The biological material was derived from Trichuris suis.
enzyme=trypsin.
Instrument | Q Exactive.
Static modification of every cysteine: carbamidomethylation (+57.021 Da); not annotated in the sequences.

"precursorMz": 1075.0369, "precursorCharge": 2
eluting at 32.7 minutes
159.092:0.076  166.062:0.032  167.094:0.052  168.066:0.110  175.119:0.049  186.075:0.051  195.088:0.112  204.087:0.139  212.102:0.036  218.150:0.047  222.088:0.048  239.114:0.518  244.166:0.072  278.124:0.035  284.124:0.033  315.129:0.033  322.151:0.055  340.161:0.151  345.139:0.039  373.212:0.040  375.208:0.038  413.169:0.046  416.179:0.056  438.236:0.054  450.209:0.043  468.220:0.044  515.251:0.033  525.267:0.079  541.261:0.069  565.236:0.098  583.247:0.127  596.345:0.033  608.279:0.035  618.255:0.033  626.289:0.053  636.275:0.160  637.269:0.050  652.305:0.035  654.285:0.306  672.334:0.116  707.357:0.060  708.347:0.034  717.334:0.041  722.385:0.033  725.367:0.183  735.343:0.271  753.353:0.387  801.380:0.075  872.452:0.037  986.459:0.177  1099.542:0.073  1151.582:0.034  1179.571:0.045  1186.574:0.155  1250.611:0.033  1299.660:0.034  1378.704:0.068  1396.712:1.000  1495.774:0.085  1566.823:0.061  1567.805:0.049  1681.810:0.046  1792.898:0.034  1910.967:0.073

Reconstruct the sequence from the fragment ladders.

The neutral mass calculated from the precursor m/z 1075.0369 and charge 2+ is 2148.059 Da.

The y ladder begins at 19.018 (water plus a proton) and is read from the C-terminus:
y2 218.150: +199.132 = a gap that could be A + K
y4 438.236: +220.086 = a gap that could be G + Y
y5 525.267: +87.031 = S
y6 672.334: +147.067 = F
y7 801.380: +129.046 = E
y9 986.459: +185.079 = a gap that could be A + N, or G + Q
y10 1099.542: +113.083 = L/I
y11 1186.574: +87.032 = S
y12 1299.660: +113.086 = L/I
y13 1396.712: +97.052 = P
y14 1495.774: +99.062 = V
y15 1566.823: +71.049 = A
y? 1910.967: +344.144 = an open gap
The last y ion falls 238.10 short of MH+, which corresponds to a gap that could be H + T

b series | from N-terminus | start H+ (1.007):
b2 239.114: +238.107 = a gap that could be H + T
b3 340.161: +101.047 = T
b4 468.220: +128.059 = Q
b5 583.247: +115.027 = D
b6 654.285: +71.038 = A
b7 753.353: +99.068 = V

That gives [238.107 Da]TQDAVPLSL[185.079 Da]EFS[220.086 Da][199.132 Da]; these steps do not settle the rest. L = Leu or Ile.

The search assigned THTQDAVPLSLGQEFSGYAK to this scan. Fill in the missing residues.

238.107 = TH (calculated 238.107)
185.079 = GQ (calculated 185.080)
220.086 = GY (calculated 220.085)
199.132 = AK (calculated 199.132)
Its calculated mass is 2148.049 Da, and the precursor gives 2148.059.

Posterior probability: 0.99
Ion assignments: y2 = 218.15, b2 = 239.11, internal QDA = 315.13, b3-H2O = 322.15, b3 = 340.16, internal TQD = 345.14, internal TQDA = 416.18, y4 = 438.24, b4-H2O = 450.21, b4 = 468.22, y5 = 525.27, b5-H2O = 565.24, b5 = 583.25, internal PLSLGQ = 596.35, a6 = 626.29, b6-H2O = 636.28, b6 = 654.29, y6 = 672.33, b7-H2O = 735.34, b7 = 753.35, y7 = 801.38, y9 = 986.46, y10 = 1099.54, y11 = 1186.57, y12 = 1299.66, y13-H2O = 1378.70, y13 = 1396.71, y14 = 1495.77, y15 = 1566.82, y18 = 1910.97